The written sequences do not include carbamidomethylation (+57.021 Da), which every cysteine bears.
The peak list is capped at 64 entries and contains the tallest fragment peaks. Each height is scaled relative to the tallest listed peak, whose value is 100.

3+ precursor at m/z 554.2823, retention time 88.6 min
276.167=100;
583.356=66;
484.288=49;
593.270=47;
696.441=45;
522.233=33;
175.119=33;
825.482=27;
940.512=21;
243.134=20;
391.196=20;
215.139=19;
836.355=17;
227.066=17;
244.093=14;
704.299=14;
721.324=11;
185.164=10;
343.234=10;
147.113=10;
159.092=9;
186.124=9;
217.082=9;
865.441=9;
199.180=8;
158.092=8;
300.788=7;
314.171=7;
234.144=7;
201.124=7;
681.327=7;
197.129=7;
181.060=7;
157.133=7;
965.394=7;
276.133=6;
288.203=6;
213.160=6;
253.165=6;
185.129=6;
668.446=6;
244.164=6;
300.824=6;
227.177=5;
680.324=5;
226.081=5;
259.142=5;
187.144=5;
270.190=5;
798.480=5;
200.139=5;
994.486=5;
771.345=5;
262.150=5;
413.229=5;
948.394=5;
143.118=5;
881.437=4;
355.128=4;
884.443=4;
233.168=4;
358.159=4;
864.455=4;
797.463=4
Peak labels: y1 +R = 175.119; y2 +T = 276.167; y3 +D = 391.196; y4 +M = 522.233; y5 +A = 593.270; y6 +Q = 721.324; y7 +N[Deamidated] = 836.355; y8 +E = 965.394; b2 +IR = 270.190; b4 +VD = 484.288; b5 +V = 583.356; b6 +L = 696.441; b7 +E = 825.482; b8 +N[Deamidated] = 940.512; y1-NH3 = 158.092; y2-NH3 = 259.142; y6-NH3 = 704.299; b2-NH3 = 253.165; a6 = 668.446; int(VL-CO) = 185.164; int(VL) = 213.160; int(LE-CO) = 215.139; int(DT) = 217.082; int(LE) = 243.134; int(N[Deamidated]Q) = 244.093; int(VDV) = 314.171; int(LEN[Deamidated]) = 358.159
What it could be:
1. IRVDVLEN[Deamidated]QAMDTR (prob. 99%)
Cleavages seen: 11 of 13
Observed mass: 1659.825 Da
Residues whose order the peaks leave open: I1-R2, V3-D4

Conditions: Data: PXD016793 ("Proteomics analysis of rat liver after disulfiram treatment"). Origin (species): Rattus norvegicus. Sample details: strain: Sprague-Dawley; material: liver; treatment: none (standard diet alone); dose: 0 mg/kg body weight; medium: standard diet; time: 12 weeks. For digestion, trypsin was used. These are HCD spectra acquired on Q Exactive.